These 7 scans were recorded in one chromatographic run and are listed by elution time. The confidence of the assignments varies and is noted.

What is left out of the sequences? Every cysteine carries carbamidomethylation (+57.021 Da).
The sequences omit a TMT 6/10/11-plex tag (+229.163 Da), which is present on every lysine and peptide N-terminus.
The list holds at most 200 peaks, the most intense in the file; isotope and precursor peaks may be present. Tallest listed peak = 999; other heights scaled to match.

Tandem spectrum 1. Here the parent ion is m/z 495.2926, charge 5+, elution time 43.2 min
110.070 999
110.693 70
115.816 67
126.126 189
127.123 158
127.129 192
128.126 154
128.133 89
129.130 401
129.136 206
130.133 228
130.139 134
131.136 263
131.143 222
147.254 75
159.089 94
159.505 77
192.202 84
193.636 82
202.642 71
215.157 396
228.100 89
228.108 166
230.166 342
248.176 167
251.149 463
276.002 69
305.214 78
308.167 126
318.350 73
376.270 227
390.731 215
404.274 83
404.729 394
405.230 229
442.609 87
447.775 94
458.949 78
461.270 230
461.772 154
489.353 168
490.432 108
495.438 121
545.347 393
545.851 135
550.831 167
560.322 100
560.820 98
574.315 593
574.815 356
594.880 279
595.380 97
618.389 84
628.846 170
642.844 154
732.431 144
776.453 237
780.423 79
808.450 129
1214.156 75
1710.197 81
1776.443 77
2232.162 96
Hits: none found

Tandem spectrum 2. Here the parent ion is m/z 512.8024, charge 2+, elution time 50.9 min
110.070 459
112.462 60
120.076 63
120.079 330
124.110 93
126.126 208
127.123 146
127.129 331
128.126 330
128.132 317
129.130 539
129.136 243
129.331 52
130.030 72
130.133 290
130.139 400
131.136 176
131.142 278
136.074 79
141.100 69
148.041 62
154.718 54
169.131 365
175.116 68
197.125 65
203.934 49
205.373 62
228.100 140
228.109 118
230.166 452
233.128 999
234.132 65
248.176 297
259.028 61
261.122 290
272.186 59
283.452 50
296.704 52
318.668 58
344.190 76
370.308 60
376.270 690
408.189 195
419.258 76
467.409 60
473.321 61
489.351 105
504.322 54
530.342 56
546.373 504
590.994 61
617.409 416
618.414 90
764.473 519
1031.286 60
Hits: no peptide assigned

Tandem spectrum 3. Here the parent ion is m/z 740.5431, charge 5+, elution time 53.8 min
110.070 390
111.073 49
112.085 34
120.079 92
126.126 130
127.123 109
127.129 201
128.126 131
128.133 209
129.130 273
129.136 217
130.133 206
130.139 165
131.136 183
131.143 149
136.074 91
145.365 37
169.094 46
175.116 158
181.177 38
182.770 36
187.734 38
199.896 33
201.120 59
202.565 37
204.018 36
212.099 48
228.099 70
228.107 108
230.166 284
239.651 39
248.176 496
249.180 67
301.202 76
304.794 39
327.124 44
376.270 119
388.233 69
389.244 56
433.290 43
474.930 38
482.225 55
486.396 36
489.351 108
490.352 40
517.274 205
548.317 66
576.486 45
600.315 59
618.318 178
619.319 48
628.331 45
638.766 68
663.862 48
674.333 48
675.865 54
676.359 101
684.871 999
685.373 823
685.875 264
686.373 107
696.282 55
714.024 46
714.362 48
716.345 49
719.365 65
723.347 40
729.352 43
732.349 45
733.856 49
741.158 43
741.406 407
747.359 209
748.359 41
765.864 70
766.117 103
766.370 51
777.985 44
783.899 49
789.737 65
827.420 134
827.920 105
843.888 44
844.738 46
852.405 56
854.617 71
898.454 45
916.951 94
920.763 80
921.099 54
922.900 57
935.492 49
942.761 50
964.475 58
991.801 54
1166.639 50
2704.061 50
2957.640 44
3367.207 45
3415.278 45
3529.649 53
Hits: not identified

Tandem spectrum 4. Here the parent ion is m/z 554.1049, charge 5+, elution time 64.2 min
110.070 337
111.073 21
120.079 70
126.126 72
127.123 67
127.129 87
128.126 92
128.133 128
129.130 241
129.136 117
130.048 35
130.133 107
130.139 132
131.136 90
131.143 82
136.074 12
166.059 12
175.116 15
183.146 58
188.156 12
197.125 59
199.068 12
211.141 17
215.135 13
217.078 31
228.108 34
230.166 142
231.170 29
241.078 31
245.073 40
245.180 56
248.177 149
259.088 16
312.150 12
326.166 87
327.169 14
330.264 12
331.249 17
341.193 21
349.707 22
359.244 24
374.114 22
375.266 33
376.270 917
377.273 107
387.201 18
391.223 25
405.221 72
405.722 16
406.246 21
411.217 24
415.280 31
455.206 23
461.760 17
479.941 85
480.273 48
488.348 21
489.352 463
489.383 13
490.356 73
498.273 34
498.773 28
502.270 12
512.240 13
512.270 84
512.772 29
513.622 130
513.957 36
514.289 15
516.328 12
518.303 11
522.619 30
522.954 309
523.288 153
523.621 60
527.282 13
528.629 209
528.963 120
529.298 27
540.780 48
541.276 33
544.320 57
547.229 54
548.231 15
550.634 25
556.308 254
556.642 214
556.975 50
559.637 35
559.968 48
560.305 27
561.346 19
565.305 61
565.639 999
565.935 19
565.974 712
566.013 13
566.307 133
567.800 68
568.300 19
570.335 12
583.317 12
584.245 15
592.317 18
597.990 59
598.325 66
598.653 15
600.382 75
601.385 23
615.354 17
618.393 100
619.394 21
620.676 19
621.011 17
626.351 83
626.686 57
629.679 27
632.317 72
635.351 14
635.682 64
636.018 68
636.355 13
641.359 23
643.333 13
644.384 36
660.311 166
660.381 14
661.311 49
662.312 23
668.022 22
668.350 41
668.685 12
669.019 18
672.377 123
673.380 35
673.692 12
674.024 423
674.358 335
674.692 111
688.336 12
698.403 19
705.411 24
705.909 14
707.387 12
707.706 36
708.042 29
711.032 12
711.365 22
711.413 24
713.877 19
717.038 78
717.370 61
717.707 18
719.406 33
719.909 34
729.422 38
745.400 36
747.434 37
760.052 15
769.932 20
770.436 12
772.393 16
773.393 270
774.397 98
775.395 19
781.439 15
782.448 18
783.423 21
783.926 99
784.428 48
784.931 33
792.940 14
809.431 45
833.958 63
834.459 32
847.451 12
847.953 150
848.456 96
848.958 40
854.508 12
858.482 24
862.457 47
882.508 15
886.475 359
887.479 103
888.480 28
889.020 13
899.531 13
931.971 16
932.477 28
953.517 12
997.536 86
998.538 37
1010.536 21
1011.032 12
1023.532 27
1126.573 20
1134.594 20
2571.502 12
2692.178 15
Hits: unidentified

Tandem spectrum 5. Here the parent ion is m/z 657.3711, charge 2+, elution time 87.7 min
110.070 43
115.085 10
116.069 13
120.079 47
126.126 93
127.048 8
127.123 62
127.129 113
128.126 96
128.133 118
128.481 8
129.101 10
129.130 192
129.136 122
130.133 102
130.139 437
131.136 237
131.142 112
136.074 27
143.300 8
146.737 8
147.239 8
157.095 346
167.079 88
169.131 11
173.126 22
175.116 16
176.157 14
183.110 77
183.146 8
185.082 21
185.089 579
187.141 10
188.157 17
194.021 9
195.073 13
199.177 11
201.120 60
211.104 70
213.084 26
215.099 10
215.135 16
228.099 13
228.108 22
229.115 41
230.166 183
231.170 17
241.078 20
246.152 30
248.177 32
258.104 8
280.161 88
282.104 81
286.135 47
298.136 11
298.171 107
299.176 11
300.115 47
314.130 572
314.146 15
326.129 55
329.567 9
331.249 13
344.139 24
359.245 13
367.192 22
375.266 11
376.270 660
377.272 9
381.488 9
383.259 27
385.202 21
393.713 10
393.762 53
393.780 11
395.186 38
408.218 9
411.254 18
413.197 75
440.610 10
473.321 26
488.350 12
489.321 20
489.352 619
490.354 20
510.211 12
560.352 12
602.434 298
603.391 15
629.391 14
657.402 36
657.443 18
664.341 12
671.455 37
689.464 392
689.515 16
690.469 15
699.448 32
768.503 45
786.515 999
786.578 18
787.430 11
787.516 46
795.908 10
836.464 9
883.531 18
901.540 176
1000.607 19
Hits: no confident match

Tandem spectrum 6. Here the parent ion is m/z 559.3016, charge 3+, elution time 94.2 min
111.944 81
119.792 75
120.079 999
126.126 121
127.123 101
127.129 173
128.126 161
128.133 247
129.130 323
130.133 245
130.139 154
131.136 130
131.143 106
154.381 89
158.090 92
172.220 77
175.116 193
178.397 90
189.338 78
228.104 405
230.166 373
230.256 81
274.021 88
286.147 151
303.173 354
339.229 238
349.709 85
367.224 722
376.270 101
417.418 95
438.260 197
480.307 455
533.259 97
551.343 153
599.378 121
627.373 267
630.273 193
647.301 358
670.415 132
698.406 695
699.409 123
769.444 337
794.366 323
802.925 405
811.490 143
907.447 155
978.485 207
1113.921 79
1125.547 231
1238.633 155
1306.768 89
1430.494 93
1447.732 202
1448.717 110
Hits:
1. AHLVAVFNEYQR, uncertain, 45%
Peak labels: 175.116 y1 | 303.173 y2 | 1125.547 y9 | 1238.633 y10 | 438.260 b2 | 551.343 b3 | 158.090 y1-NH3 | 286.147 y2-NH3 | 120.079 immonium F | 230.166 whole tag | 126.126 tag reporter | 127.123 tag reporter | 127.129 tag reporter | 128.126 tag reporter | 128.133 tag reporter | 129.130 tag reporter | 130.133 tag reporter | 130.139 tag reporter | 131.136 tag reporter | 131.143 tag reporter

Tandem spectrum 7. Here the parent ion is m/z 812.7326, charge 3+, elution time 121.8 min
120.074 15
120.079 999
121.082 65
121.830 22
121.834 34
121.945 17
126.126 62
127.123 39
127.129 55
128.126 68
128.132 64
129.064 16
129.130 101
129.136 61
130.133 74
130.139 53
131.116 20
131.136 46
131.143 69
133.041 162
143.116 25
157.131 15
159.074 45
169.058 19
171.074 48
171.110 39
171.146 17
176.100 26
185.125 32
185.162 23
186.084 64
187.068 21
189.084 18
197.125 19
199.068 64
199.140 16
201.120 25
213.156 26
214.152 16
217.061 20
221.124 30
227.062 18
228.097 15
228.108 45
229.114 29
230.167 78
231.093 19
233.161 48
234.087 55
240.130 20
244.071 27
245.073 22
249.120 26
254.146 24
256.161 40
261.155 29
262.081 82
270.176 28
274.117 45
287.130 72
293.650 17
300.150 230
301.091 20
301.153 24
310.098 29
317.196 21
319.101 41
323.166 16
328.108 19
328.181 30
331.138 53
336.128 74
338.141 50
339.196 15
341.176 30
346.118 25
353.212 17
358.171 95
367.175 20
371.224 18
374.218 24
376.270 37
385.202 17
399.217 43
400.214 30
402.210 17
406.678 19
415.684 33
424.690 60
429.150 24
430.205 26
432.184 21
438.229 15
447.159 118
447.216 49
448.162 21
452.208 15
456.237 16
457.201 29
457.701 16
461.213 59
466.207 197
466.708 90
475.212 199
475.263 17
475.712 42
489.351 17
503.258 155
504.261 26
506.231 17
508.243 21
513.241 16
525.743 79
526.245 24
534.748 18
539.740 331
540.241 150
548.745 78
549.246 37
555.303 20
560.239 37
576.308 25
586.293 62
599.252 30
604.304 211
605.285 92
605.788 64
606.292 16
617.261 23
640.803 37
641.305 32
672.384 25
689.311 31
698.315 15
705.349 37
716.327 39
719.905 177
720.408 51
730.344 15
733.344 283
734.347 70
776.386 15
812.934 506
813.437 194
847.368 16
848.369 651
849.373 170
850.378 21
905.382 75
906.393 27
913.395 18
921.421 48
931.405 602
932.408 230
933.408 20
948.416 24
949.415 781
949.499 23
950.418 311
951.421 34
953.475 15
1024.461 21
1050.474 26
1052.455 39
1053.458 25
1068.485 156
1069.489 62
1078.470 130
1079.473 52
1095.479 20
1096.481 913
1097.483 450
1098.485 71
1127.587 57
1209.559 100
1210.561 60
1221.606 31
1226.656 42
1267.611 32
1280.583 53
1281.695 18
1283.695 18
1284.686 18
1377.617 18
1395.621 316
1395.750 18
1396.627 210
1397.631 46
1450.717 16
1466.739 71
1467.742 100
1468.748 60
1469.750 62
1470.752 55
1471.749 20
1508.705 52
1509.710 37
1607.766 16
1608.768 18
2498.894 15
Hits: not identified

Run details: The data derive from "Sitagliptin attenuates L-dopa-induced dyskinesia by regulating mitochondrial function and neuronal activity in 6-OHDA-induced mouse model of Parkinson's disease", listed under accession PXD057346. Species sampled: Mus musculus. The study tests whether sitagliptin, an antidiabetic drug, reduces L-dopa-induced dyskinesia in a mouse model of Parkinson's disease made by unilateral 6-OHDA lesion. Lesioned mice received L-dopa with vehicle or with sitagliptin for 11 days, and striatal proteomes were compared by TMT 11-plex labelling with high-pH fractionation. Experimental condition: run type: fraction series; material: striatum; mixed conditions: vehicle + L-dopa and sitagliptin + L-dopa; fraction: fraction 05. The protease used was trypsin. The fragmentation method was HCD, and the measurements were made on Orbitrap Exploris 240.